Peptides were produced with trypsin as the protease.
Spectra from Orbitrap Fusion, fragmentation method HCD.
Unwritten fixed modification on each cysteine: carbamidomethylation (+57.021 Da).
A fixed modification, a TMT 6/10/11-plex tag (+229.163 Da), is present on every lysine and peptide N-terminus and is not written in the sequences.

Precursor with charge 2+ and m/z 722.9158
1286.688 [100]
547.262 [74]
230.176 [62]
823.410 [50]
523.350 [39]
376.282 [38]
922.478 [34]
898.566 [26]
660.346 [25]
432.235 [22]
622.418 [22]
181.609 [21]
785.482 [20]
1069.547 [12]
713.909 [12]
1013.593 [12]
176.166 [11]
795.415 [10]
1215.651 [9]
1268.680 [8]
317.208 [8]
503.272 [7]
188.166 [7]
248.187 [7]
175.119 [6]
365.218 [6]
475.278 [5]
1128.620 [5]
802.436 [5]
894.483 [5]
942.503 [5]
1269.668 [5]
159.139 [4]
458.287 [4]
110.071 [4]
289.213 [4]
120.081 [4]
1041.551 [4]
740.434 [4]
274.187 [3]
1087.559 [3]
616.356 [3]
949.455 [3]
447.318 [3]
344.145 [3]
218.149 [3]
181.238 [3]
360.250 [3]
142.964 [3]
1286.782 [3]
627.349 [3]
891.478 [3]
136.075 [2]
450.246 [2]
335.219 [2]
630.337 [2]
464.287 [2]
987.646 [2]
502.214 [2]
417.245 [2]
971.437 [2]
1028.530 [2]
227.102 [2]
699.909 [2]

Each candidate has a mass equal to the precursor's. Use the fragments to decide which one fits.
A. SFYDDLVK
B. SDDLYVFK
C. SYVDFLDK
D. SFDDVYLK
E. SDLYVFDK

Answer: B
Matches among the b and y ions: 4 for A, 14 for B, 4 for C, 4 for D and 6 for E.

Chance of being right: 99%
Peak identities:
mz,ion
120.081,immonium F
136.075,immonium Y
289.213,a1
317.208,b1
376.282,y1
432.235,b2
523.350,y2
547.262,b3
622.418,y3
660.346,b4
713.909,precursor-H2O(2+)
785.482,y4
795.415,a5
823.410,b5
894.483,a6
898.566,y5
922.478,b6
1013.593,y6
1041.551,a7
1069.547,b7
1128.620,y7